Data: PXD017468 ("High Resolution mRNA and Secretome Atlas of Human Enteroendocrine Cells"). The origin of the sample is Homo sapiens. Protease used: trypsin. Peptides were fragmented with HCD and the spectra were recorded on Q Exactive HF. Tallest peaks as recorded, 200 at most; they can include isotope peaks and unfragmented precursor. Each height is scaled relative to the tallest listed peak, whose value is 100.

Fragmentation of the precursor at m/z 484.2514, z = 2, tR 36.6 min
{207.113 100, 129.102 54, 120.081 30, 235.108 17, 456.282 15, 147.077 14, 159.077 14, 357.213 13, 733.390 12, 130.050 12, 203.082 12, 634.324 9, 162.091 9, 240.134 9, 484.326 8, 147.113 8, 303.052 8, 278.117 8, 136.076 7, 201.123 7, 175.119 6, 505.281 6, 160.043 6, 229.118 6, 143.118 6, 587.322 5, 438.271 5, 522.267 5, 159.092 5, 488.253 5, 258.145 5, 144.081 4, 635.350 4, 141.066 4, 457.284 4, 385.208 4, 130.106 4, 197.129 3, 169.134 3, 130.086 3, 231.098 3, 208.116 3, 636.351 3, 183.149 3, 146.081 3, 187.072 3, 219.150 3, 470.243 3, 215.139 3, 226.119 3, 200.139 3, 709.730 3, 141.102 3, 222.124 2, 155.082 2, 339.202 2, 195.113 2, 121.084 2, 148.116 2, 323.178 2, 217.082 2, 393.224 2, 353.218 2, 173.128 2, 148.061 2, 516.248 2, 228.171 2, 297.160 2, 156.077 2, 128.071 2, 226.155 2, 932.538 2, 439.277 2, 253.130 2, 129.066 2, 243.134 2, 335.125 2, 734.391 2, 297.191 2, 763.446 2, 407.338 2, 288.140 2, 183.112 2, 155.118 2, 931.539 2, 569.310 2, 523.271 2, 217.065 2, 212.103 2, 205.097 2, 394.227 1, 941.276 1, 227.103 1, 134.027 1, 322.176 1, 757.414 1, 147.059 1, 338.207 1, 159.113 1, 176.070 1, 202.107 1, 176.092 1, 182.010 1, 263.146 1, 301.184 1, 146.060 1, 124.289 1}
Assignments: 147.077 (y1 +Q), 278.117 (y2 +M), 505.281 (y4 +KV), 634.324 (y5 +E), 733.390 (y6 +V), 235.108 (b2 +SF), 129.066 (y1-H2O), 130.050 (y1-NH3), 488.253 (y4-NH3), 207.113 (a2), 339.202 (int VEK-H2O), 357.213 (int VEK), 456.282 (int VEKV), 120.081 (imm(F)), 121.084 (imm(F) isotope), 208.116 (a2 isotope), 457.284 (int VEKV isotope), 734.391 (y6 isotope)
Likeliest peptide: SFVEKVMQ
How sure: 95%
PTMs: none
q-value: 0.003
Protein match: Myosin-9 (MYH9, P35579)
Protein positions: 541-548
Precursor neutral mass: 966.488 Da
Stretches of unproven order: S1-F2, K5-V6